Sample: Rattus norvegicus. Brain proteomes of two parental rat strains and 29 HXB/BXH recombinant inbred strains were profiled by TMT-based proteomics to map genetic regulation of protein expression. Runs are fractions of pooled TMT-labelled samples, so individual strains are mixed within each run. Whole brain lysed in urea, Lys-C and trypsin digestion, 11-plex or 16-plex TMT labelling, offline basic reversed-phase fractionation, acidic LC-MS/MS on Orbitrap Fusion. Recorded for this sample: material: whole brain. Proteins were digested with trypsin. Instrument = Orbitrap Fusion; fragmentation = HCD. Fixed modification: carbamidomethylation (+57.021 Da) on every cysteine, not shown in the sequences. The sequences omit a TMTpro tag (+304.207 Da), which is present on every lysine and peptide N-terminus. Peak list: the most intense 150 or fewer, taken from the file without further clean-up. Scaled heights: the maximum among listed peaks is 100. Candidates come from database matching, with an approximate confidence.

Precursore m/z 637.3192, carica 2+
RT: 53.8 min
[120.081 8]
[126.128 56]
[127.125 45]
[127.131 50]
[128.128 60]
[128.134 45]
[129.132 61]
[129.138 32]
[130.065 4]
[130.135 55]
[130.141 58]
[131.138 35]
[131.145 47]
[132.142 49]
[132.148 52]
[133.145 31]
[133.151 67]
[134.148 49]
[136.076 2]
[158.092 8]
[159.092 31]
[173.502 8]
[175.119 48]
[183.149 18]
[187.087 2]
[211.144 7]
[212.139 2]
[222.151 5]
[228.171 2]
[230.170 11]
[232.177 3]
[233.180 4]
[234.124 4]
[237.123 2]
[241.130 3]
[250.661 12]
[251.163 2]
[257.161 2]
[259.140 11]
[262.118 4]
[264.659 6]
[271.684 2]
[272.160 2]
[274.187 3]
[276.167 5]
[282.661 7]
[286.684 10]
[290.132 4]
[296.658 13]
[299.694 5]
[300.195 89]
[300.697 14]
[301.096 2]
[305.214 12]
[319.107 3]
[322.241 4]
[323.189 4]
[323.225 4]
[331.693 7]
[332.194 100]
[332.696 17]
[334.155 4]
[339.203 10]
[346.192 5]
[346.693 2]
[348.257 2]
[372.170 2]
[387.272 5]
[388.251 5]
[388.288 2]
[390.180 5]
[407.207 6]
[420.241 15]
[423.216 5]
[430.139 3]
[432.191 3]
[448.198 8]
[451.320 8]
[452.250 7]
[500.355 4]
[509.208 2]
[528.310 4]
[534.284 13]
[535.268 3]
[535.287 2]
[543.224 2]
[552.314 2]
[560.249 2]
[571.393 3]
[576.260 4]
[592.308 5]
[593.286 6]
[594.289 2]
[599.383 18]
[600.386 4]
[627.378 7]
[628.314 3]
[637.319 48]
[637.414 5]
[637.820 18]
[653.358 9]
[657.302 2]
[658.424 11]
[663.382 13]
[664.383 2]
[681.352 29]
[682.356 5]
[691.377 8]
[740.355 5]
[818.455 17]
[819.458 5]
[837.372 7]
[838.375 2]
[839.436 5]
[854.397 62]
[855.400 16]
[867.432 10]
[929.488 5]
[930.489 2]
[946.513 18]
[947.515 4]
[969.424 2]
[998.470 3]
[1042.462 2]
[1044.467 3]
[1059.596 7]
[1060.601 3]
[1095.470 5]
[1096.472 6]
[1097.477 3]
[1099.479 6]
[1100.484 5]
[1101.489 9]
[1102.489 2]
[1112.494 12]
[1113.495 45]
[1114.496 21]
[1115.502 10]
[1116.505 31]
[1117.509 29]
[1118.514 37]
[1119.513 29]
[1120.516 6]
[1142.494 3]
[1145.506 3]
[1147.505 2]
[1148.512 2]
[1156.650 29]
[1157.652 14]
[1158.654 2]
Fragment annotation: y1 +R (175.119) | y2 +T (276.167) | y3 +M (407.207) | y4 +W (593.286) | y5 +F (740.355) | y6 +N (854.397) | b1 +D (420.241) | b2 +N (534.284) | b3 +F (681.352) | b4 +W (867.432) | b5 +M (998.470) | y1-NH3 (158.092) | y2-NH3 (259.140) | y3-NH3 (390.180) | y4-NH3 (576.260) | y6-NH3 (837.372) | a3 (653.358) | a4 (839.436) | prec-H2O^2+ (628.314) | prec^2+ (637.319) | NFW internal (448.198) | imm F (120.081) | imm W (159.092) | intact tag (305.214) | tag reporter (126.128) | tag reporter (127.125) | tag reporter (127.131) | tag reporter (128.128) | tag reporter (128.134) | tag reporter (129.132) | tag reporter (129.138) | tag reporter (130.135) | tag reporter (130.141) | tag reporter (131.138) | tag reporter (131.145) | tag reporter (132.142) | tag reporter (132.148) | tag reporter (133.145) | tag reporter (133.151) | tag reporter (134.148) | b2 M+1 (535.287) | y4 M+1 (594.289) | prec^2+ M+1 (637.820) | b3 M+1 (682.356) | y6-NH3 M+1 (838.375) | y6 M+1 (855.400)
Sequence: DNFWMTR - high
PTMs: only the fixed ones
Molecular formula: C51[13C]7H85N13[15N]2O15S
Calculated monoisotopic mass: 1272.6246 Da
Bond coverage: 6 of 6
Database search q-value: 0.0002
Protein: Actin-related protein 2 (Actr2, Q5M7U6)
Residues: 369-375
Taxon: Rattus norvegicus
Precursor neutral mass: 1272.624 Da